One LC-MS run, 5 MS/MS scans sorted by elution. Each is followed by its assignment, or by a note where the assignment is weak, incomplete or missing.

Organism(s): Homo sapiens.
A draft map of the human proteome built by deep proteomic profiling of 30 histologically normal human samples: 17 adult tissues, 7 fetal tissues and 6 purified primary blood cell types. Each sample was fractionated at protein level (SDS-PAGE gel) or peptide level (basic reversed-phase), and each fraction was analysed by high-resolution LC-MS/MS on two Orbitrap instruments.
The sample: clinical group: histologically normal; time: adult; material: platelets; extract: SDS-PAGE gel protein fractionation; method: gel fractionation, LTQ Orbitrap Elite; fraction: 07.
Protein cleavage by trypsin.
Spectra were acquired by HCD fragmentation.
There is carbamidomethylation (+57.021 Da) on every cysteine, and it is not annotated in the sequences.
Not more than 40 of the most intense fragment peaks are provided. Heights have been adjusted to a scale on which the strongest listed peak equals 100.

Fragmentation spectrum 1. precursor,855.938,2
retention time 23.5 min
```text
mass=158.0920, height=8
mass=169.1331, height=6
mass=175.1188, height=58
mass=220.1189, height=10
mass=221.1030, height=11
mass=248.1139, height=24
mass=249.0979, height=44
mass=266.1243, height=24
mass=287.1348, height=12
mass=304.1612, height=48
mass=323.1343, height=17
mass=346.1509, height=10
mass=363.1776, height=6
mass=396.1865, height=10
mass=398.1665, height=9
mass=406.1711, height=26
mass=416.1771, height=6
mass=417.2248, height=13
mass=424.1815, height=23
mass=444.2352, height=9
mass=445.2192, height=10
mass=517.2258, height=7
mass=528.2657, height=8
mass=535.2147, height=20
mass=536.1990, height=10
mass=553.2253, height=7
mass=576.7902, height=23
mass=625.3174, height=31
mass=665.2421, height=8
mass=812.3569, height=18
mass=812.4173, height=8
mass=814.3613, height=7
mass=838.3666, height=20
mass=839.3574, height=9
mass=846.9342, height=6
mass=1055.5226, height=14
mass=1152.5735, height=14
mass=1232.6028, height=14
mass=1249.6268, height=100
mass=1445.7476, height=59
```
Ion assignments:
mz,ion
175.1188,y1 +R
1055.5226,y9
528.2657,y9^2
1152.5735,y10 +P
576.7902,y10^2
1249.6268,y11 +P
625.3174,y11^2
1445.7476,y13 +PV
266.1243,b2 +QH
363.1776,b3 +P
158.0920,y1-NH3
1232.6028,y11-NH3
248.1139,b2-H2O
249.0979,b2-NH3
346.1509,b3-NH3
444.2352,b4-H2O
445.2192,b4-NH3
846.9342,precursor-H2O^2
Sequences that fit:
#1 QHPVPPPAQN(deam)QNQVR (20%)
#2 QHPVPPPAQNQNQ(deam)VR (20%)
#3 QHPVPPPAQNQN(deam)QVR (15%)
#4 QHPVPPPAQ(deam)NQNQVR (15%)
The site of the modification is ambiguous.

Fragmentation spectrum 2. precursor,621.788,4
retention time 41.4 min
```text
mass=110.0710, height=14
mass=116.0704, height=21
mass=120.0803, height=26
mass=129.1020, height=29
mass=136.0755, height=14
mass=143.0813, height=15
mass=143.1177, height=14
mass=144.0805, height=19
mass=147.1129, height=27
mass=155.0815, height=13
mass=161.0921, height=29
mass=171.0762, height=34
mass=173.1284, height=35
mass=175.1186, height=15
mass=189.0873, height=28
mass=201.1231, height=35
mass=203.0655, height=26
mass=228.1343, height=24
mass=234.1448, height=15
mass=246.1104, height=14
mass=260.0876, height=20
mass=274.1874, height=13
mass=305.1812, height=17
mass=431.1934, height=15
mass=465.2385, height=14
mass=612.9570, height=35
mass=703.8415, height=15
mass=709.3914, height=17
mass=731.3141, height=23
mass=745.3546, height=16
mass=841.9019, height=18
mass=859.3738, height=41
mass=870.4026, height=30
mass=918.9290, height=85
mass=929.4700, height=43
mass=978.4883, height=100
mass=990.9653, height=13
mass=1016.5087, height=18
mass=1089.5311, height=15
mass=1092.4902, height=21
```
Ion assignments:
mz,ion
147.1129,y1 +K
234.1448,y2 +S
305.1812,y3 +A
709.3914,y6 +KFE
978.4883,y9 +PGD
703.8415,y12^2 +YHQ
841.9019,y14^2 +FE
870.4026,y15^2 +G
918.9290,y16^2 +P
612.9570,y16^3
990.9653,y18^2 +GS
201.1231,b2 +IS
129.1020,y1-H2O
1089.5311,y10-NH3
173.1284,a2
155.0815,internal PG
161.0921,internal ST-CO
171.0762,internal ST-H2O
189.0873,internal ST
203.0655,internal SN(deam)
260.0876,internal SN(deam)G
431.1934,internal PGFE
731.3141,internal PGFEYH
110.0710,Imm-H
120.0803,Imm-F
136.0755,Imm-Y
Sequences that fit:
#1 ISTSN(deam)GSPGFEYHQPGDKFEASK (99%)
Mods: deamidation on N5

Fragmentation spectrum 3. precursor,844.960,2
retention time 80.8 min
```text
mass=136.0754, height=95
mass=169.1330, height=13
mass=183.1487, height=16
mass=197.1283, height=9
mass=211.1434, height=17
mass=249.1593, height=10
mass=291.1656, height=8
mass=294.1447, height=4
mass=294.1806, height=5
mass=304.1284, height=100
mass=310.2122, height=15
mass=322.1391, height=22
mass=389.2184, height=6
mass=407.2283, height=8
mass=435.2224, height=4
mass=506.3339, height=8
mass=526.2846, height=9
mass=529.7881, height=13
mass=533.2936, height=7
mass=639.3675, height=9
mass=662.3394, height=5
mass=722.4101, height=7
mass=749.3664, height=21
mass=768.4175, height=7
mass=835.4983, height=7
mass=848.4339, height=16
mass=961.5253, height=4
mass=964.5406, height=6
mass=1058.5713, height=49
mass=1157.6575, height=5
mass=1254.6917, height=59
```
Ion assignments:
mz,ion
291.1656,y3 +SGK
533.2936,y5 +LQ(deam)
662.3394,y6 +E
749.3664,y7 +S
848.4339,y8 +V
961.5253,y9 +I
1058.5713,y10 +P
529.7881,y10^2
1254.6917,y12 +PV
322.1391,b3 +GTY
435.2224,b4 +I
304.1284,b3-H2O
294.1447,a3
407.2283,a4
169.1330,internal PV-CO
183.1487,internal IP-CO
197.1283,internal PV
211.1434,internal IP
294.1806,internal PVP
310.2122,internal IPV
506.3339,internal PVPIV
526.2846,internal PIVSE
639.3675,internal PIVSEL
136.0754,Imm-Y
Sequences that fit:
#1 GTYIPVPIVSELQ(deam)SGK (99%)
Mods: deamidation on Q13

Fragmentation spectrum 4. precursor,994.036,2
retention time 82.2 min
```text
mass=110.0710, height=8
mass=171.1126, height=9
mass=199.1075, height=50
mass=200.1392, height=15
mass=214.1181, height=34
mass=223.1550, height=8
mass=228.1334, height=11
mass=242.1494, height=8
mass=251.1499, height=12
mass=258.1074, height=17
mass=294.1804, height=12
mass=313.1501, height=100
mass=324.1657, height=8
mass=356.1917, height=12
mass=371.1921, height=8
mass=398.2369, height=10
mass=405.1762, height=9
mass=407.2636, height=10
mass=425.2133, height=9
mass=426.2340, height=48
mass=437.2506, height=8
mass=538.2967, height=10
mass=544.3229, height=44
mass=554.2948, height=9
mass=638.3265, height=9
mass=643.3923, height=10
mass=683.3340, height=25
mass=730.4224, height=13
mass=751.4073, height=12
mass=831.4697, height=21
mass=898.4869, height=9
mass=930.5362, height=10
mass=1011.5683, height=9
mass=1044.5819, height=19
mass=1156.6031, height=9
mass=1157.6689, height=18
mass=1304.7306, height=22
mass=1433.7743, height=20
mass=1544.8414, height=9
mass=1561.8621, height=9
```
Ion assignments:
mz,ion
294.1804,y2 +FK
407.2636,y3 +L
544.3229,y4 +H
643.3923,y5 +V
730.4224,y6 +S
831.4697,y7 +T
930.5362,y8 +V
1044.5819,y9 +N
1157.6689,y10 +L
1304.7306,y11 +F
1433.7743,y12 +E
199.1075,b2 +(ac)-GV
313.1501,b3 +N
426.2340,b4 +L
554.2948,b5 +Q
683.3340,b6 +E
1156.6031,b10
171.1126,a2
398.2369,a4
200.1392,internal NL-CO
214.1181,internal VN
223.1550,internal HL-CO
228.1334,internal NL
242.1494,internal LQ
251.1499,internal HL
258.1074,internal QE
324.1657,internal SVH
356.1917,internal NLQ
371.1921,internal LQE
405.1762,internal QEF
425.2133,internal TSVH
437.2506,internal SVHL
110.0710,Imm-H
Sequences that fit:
#1 (ac)-GVNLQEFLNVTSVHLFK (99%)
Mods: acetylation on the N-terminus

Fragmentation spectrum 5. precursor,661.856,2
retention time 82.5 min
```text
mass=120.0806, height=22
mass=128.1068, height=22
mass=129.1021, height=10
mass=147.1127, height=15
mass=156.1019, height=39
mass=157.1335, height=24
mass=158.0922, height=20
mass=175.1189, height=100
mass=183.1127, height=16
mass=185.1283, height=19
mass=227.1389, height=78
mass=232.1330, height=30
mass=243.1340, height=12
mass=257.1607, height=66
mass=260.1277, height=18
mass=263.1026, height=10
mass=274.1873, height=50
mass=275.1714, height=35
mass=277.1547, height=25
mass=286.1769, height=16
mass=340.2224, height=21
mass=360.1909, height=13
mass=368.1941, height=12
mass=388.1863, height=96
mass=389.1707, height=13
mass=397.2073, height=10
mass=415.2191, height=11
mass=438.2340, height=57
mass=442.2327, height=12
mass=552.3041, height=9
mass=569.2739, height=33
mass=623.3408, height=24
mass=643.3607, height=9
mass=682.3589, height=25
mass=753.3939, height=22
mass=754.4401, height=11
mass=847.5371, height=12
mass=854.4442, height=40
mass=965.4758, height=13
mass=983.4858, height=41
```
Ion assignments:
mz,ion
147.1127,y1 +K
275.1714,y3 +GA
438.2340,y4 +Y
569.2739,y5 +M
682.3589,y6 +L
753.3939,y7 +A
854.4442,y8 +T
983.4858,y9 +E
156.1019,b1 +(ac)-L
227.1389,b2 +A
340.2224,b3 +L
754.4401,b7
129.1021,y1-H2O
257.1607,y3-H2O
965.4758,y9-H2O
552.3041,b5-H2O
623.3408,b6-H2O
128.1068,a1
157.1335,internal AL-CO
185.1283,internal AL
243.1340,internal LE
286.1769,internal TAL
415.2191,internal ALET
Sequences that fit:
#1 (ac)-LALETALMYGAK (99%)
Mods: acetylation on the N-terminus